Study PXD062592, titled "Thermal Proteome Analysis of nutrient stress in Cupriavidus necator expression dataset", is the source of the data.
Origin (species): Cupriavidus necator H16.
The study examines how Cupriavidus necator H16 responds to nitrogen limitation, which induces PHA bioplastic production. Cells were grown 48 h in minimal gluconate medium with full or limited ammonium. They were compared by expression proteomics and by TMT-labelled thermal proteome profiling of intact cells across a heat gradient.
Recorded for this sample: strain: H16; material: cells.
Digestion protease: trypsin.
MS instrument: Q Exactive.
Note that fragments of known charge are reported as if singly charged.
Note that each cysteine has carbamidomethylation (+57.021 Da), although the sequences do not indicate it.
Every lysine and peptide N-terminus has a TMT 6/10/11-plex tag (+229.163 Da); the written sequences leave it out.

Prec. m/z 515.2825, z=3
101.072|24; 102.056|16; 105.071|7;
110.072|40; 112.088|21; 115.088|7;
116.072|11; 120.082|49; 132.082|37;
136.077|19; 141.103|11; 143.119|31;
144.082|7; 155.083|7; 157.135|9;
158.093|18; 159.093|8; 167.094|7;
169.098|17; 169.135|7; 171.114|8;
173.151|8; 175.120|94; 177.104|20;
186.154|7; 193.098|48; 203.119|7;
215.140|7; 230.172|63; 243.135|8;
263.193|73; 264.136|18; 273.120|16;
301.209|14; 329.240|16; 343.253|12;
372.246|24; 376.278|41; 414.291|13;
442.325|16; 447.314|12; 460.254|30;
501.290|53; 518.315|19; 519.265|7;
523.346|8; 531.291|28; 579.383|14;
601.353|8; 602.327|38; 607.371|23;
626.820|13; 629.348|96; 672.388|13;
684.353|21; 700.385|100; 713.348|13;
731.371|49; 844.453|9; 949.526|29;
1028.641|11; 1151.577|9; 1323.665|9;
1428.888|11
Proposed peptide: AAEQAIEAAGIDR, secure, 99%
Mods: only the fixed ones
Molecular formula: C62[13C]4H111N18[15N]O23
Bond coverage: 10 of 12
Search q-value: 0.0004
Protein: Beta-ketoacyl-[acyl-carrier-protein] synthase III (fabH, Q0K8L9)
Residues: 65-77
Measured neutral mass: 1542.826 Da
Residues whose order the peaks leave open: G10-D12
Ions assigned: 175.120: y1; 460.254: y4; 531.291: y5; 602.327: y6; 731.371: y7; 844.453: y8; 301.209: b1; 372.246: b2; 501.290: b3; 629.348: b4; 700.385: b5; 158.093: y1-17; 273.120: y2-17; 601.353: a4; 672.388: a5; 101.072: imm. Q; 102.056: imm. E; 112.088: imm. R-17; 230.172: tag ion